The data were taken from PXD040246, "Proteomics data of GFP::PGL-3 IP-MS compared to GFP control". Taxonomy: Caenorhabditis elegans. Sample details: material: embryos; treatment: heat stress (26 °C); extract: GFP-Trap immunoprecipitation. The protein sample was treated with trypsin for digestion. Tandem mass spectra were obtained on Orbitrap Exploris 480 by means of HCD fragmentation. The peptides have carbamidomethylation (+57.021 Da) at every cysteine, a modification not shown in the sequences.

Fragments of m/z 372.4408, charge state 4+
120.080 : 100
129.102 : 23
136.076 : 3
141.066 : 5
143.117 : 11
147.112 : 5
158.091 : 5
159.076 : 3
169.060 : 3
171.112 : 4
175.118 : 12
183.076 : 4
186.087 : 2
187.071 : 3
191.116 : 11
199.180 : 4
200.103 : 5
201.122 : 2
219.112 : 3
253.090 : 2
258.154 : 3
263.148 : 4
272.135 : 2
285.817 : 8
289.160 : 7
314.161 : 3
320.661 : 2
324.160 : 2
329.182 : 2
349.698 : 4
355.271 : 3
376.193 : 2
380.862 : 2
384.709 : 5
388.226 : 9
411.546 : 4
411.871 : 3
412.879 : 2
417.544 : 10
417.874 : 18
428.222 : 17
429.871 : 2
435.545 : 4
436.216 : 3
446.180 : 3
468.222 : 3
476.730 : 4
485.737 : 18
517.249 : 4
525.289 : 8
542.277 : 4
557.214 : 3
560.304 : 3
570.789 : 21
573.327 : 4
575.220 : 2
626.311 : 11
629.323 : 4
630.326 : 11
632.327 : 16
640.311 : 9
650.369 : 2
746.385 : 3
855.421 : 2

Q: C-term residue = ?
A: R (arginine).

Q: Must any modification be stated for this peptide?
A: None to report.

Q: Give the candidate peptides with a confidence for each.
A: FAQGLDSKDHVNR - near certain, 99%

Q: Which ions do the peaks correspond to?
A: 120.080 Imm-F, 143.117 int GL-CO, 158.091 y1-NH3, 171.112 int GL, 175.118 y1, 186.087 int QG, 191.116 a2, 200.103 int AQ, 219.112 b2, 253.090 int DH, 263.148 y4++, 272.135 y2-NH3, 285.817 y7+++, 289.160 y2, 320.661 y5++, 324.160 y8+++, 376.193 y6-NH3++, 380.862 y10+++, 384.709 y6++, 388.226 y3, 428.222 y7++, 468.222 int SKDH, 476.730 y8-H2O++, 485.737 y8++, 525.289 y4, 542.277 y9++, 570.789 y10++, 626.311 y11-NH3++, 640.311 y5